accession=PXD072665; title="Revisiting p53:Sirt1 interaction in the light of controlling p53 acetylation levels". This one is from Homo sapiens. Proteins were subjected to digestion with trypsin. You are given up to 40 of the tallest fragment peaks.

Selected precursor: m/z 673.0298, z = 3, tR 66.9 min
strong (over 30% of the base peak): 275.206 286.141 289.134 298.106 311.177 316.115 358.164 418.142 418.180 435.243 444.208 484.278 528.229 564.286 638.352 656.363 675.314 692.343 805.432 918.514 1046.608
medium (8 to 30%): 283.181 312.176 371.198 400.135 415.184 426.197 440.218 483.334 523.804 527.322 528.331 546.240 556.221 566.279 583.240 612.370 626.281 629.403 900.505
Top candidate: DINTIEDAVKLLQEC[Carbamidomethyl]KK
Reliability: 99%
Monoisotopic mass: 2016.0561 Da
Error: +5.7 ppm
Bonds covered: 8 of 16
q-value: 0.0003
Source protein: NAD-dependent protein deacetylase sirtuin-1 (SIRT1, Q96EB6)
Taxon: Homo sapiens
Measured neutral mass: 2016.068 Da
Annotated peaks: 1046.608 -> y8, 805.432 -> y6, 918.514 -> y7, 316.115 -> internal EDA, 435.243 -> y3, 692.343 -> y5, 564.286 -> y4, 675.314 -> y5-NH3, 289.134 -> internal C[Carbamidomethyl]K, 358.164 -> internal IED, 298.106 -> internal EDA-H2O, 444.208 -> b4, 418.180 -> internal EC[Carbamidomethyl]K, 418.142 -> internal QEC[Carbamidomethyl], 484.278 -> internal LLQE, 286.141 -> internal DAV, 275.206 -> y2, 483.334 -> internal KLLQ, 426.197 -> b4-H2O, 900.505 -> y7-H2O, 415.184 -> internal EDAV, 523.804 -> y8++, 546.240 -> internal QEC[Carbamidomethyl]K